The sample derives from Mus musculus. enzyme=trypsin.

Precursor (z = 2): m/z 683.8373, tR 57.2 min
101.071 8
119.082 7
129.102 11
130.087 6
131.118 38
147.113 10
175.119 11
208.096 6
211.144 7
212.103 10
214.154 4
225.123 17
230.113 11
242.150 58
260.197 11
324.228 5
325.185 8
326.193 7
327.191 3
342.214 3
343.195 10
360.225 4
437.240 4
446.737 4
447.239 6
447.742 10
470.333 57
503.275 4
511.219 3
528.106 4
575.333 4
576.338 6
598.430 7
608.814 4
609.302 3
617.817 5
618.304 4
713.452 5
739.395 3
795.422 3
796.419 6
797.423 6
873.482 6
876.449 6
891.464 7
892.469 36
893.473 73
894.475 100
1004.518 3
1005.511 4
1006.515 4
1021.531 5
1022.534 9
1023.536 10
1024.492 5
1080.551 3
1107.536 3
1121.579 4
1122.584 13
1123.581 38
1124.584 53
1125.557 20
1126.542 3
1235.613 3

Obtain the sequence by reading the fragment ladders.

For precursor m/z 683.8373 and charge 2+: neutral mass 1365.660 Da.

y ions, from the C-terminus, starting at water plus a proton (19.018):
y1 147.113: +128.095 = K
y2 260.197: +113.084 = L/I
y4 470.333: +210.136 = a gap that could be L/I + P
y5 598.430: +128.097 = K
y6 713.452: +115.022 = D
y7 873.482: +160.030 = C(+57.02)
y8 1024.492: +151.010 = C(+47.98)
Beyond the last y ion, up to the whole peptide (MH+): 342.18 = a gap that could be R + W

b ladder from the N-terminus, baseline proton = 1.007:
b2 242.150: +241.143 = a gap that could be L/I + Q
b3 343.195: +101.045 = T

Together the steps give <241.143>TC[Trioxidation]C[Carbamidomethyl]DK<210.136>LK, with each open stretch written as its mass. I and L are not distinguished.

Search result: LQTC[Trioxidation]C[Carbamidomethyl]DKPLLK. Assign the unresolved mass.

LQ weighs 241.143, for the gap of 241.143.
PL weighs 210.137, for the gap of 210.136.
The peptide's calculated mass is 1365.663 Da.

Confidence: 90%
Annotated peaks: 101.071: Imm-Q, 129.102: y1-H2O, 130.087: y1-NH3, 147.113: y1, 214.154: a2, 225.123: b2-NH3, 242.150: b2, 260.197: y2, 324.228: int. PLL, 325.185: b3-H2O, 343.195: b3, 437.240: y7++, 470.333: y4, 528.106: int. TC[Trioxidation]C[Carbamidomethyl]D, 598.430: y5, 713.452: y6, 873.482: y7, 1024.492: y8, 1107.536: y9-H2O